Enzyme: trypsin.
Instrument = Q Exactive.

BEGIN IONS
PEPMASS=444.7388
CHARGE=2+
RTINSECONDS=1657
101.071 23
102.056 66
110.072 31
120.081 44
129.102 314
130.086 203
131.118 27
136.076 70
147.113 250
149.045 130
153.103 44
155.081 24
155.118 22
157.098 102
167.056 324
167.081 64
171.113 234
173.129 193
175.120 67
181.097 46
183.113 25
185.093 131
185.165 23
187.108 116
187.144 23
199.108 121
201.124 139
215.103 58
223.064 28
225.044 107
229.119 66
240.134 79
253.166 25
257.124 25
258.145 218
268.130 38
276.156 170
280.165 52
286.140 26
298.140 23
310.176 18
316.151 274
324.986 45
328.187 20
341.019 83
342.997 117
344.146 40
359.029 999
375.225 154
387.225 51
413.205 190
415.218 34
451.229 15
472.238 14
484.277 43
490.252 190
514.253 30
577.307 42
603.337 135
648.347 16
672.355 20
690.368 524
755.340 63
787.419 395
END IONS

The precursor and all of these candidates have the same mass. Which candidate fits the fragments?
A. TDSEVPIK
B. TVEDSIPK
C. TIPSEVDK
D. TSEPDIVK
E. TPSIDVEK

E, TPSIDVEK.

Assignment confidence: almost certain
Peak assignments: 690.368: y(6) | 787.419: y(7) | 129.102: y(1)-H2O | 316.151: int. SID | 147.113: y(1) | 171.113: a(2) | 258.145: a(3) | 130.086: y(1)-NH3 | 490.252: y(4) | 413.205: int. PSID | 276.156: y(2) | 375.225: y(3) | 603.337: y(5) | 199.108: b(2) | 102.056: immonium E | 181.097: b(2)-H2O | 344.146: int. DVE | 268.130: b(3)-H2O | 415.218: int. SIDV | 514.253: b(5) | 286.140: b(3) | 298.140: int. SID-H2O | 672.355: y(6)-H2O | 328.187: int. IDV | 472.238: y(4)-H2O